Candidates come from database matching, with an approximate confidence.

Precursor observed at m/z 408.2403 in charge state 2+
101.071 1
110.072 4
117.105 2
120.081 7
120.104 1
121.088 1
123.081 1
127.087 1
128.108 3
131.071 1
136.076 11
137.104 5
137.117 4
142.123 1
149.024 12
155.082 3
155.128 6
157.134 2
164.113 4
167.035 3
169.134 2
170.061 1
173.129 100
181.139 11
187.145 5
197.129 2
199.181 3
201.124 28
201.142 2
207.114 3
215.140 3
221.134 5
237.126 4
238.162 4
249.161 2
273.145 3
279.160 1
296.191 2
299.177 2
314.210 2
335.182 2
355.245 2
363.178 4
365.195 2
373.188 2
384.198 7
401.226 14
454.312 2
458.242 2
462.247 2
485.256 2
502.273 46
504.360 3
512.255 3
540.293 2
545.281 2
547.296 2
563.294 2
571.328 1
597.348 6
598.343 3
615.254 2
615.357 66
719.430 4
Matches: {"SLLTYGR[Label:13C(6)]": 0.99}
Modified residues: a heavy SILAC label on R7; Error: +2.0 ppm; Cleavages seen: 5 of 6; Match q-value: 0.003; Protein match: Cytochrome b-c1 complex subunit 1, mitochondrial (UQCRC1, P31930); Protein positions: 416-422; Stretches of unproven order: S1-L2
Labelled peaks: {"136.08": "imm Y", "164.11": "y1-NH3", "173.13": "a2", "181.14": "y1", "187.15": "internal-LT-CO", "197.13": "internal-LT-H2O", "201.12": "b2", "215.14": "internal-LT", "221.13": "y2-NH3", "238.16": "y2", "299.18": "y5-H2O 2+", "314.21": "b3", "384.20": "y3-NH3", "401.23": "y3", "502.27": "y4", "597.35": "y5-H2O", "615.36": "y5"}

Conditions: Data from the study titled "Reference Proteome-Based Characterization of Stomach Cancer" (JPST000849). Sample: Homo sapiens. Sample conditions: strain: MKN-74; material: cells; health: stomach cancer; fraction: fraction 7. Digestion of the proteins employed trypsin. Fragment spectra were generated by HCD and measured on Q Exactive.